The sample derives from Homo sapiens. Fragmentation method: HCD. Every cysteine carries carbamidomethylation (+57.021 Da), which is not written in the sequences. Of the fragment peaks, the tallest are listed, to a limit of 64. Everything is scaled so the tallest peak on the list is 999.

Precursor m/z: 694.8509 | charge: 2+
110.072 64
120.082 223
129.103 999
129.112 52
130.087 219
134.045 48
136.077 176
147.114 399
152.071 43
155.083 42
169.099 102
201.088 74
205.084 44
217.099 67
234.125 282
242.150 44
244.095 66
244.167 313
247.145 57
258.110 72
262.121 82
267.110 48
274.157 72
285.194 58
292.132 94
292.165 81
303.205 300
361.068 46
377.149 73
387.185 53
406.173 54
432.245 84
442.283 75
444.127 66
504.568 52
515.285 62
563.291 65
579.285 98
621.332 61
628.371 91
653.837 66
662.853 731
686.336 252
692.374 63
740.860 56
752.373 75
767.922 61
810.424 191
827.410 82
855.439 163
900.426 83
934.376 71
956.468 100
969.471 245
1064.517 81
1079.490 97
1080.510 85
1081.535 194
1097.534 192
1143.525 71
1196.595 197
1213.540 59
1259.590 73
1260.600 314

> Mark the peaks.
147.11: y1 +K, 303.21: y3 +GV, 432.25: y4 +E, 579.29: y5 +M[+15.9949], 692.37: y6 +I, 855.44: y7 +Y, 969.47: y8 +N, 1097.53: y9 +Q, 1260.60: y10 +Y, 292.17: b2 +KY, 810.42: b6, 1143.53: b9 +M[+15.9949]EG, 129.10: y1-H2O, 130.09: y1-NH3, 285.19: y3-H2O, 515.29: y5-CH4SO, 628.37: y6-CH4SO, 1080.51: y9-NH3, 1196.60: y10-CH4SO, 274.16: b2-H2O, 662.85: precursor-CH4SO++, 686.34: precursor-NH3++, 406.17: internal YQN, 136.08: immonium Y

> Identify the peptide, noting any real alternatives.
{"KYQNYIM[+15.9949]EGVK": "secure, 99%"}

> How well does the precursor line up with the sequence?
We calculate m/z 694.8476, so the error is +4.8 ppm.

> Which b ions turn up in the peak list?
b2, b6 and b9.

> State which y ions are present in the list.
y1, y3, y4, y5, y6, y7, y8, y9 and y10.